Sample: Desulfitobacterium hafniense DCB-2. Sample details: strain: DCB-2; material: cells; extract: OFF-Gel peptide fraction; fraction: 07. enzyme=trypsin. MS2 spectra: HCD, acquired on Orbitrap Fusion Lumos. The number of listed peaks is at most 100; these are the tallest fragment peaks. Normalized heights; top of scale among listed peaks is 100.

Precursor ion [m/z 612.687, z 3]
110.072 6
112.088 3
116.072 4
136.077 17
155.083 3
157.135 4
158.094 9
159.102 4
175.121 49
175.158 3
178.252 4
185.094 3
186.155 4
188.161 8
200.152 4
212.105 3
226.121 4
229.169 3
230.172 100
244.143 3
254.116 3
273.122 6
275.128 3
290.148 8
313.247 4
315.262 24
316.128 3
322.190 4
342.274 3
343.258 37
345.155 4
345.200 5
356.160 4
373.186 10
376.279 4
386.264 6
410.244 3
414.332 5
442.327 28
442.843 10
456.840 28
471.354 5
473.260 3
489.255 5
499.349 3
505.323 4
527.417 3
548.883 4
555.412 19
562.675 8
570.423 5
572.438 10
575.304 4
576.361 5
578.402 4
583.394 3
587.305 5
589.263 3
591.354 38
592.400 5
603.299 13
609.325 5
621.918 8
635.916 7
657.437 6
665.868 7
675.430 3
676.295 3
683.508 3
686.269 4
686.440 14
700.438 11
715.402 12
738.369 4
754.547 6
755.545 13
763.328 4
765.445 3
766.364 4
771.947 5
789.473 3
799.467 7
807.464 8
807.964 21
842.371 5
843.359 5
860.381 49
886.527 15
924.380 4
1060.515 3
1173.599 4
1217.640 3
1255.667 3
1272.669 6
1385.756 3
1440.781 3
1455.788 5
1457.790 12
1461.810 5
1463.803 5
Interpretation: [TMT6plex]-IVLK[TMT6plex]PSSSEM[Oxidation]DR, very high
Mods: a TMT 6/10/11-plex tag on the N-terminus, a TMT 6/10/11-plex tag on K4 and oxidation on M10
Calculated mass: 1835.0228 Da
Share of listed intensity explained: 54%
Bond coverage: 10 of 11
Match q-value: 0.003
Observed mass: 1835.039 Da
Order not shown by the fragments: P5-S6
Marked peaks:
cleaved tag 230.172
y8-CH4SO 860.381
y1 175.121
precursor-CH4SO+++ 591.354
b1 343.258
b2 442.327
b4++ 456.840
a1 315.262
b3 555.412
b9++ 700.438
y3-CH4SO 373.186
y1-NH3 158.094
y2 290.148
b8++ 635.916
y2-NH3 273.122
internal VLK[TMT6plex] 570.423
a2 414.332
b7++ 592.400
y7-CH4SO 763.328
y8 924.380
b6++ 548.883
y9-CH4SO 1217.640
imm(R-NH3) 112.088
y6-CH4SO 676.295
a3 527.417
b10-NH3++ 765.445
b7-H2O++ 583.394
y5-CH4SO 589.263